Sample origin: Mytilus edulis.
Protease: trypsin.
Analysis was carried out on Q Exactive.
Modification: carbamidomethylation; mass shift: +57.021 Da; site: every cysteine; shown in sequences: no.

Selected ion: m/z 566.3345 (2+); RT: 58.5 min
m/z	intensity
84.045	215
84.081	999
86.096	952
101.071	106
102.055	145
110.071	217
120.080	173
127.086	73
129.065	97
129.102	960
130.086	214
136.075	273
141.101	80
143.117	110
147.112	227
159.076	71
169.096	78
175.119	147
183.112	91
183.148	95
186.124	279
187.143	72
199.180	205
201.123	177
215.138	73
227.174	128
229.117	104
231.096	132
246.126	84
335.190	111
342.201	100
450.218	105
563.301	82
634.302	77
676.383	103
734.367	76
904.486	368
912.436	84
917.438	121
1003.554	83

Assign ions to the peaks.
147.11 → y1
335.19 → y3
450.22 → y4
563.30 → y5
676.38 → y6
904.49 → y8
1003.55 → y9
129.10 → y1-H2O
130.09 → y1-NH3
342.20 → int DIL
84.08 → Imm-K-NH3
86.10 → Imm-L/I

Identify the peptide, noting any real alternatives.
KVDILIDTSK
Assignment confidence: secure
Also possible: none close